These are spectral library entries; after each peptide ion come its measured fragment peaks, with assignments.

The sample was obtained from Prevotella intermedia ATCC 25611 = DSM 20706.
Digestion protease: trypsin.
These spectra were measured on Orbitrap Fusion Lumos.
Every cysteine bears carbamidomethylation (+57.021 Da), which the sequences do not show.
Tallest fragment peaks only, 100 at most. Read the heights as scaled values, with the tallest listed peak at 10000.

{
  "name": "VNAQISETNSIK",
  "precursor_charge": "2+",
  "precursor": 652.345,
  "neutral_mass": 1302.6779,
  "data": [[96.7985, 494], [98.3753, 529], [101.0710, 637, "imm. Q"], [101.1073, 577, "imm. K"], [110.0711, 1756], [113.2982, 569], [116.7013, 653], [118.0476, 748], [120.0811, 850], [122.1972, 757], [124.9225, 643], [127.3100, 588], [129.1021, 7188, "y1-H2O"], [130.0145, 743], [130.0859, 2704, "y1-NH3"], [136.0756, 1875], [147.1125, 3838, "y1"], [159.0761, 938], [171.1946, 854], [175.1187, 1784], [178.7630, 1003], [186.0865, 953], [197.0921, 1613, "b2-NH3"], [197.1282, 1043], [200.1028, 995], [214.1183, 4837, "b2"], [215.1390, 1441], [218.1498, 841], [220.1088, 846], [230.1287, 10000], [230.1499, 1157], [240.1341, 1104], [243.1335, 1057], [246.4828, 961], [248.1606, 3385], [258.1239, 4990], [259.5581, 1117], [285.1565, 2096, "b3"], [301.1298, 1280], [302.1825, 1422], [314.1477, 1720, "internal NAQ"], [315.1450, 1049], [327.1292, 1222], [342.1451, 2661], [349.2086, 4117], [356.1089, 1096], [359.1715, 2052], [360.1547, 3061], [366.1304, 1568], [385.1873, 1739], [392.4695, 1036], [413.1819, 1239], [413.2147, 1075, "b4"], [415.8785, 1100], [430.2080, 1366], [464.2340, 1264], [475.7144, 1490], [501.2675, 1371, "y9-H2O++"], [517.2422, 1234], [536.7591, 1263], [562.3199, 1359, "y5"], [571.2720, 1005], [619.3130, 1332], [627.2995, 1588], [642.2987, 2887], [642.8024, 4079], [675.3109, 1507], [714.3336, 2998], [778.3943, 6217, "y7"], [785.3687, 2689], [854.3892, 1684], [872.3994, 5543], [886.4189, 1592], [891.4778, 4927, "y8"], [943.4324, 2033], [950.4139, 1835], [953.4003, 2653], [961.4405, 7993], [978.4939, 1007], [1002.5168, 1367, "y9-NH3"], [1019.5280, 1920, "y9"], [1026.4789, 1673, "b10-H2O"], [1027.4648, 1135, "b10-NH3"], [1037.0356, 1139], [1040.5714, 2109], [1044.4800, 3722], [1045.4863, 3866], [1090.5748, 4022, "y10"], [1245.0333, 1339]]
}
How sure: 99%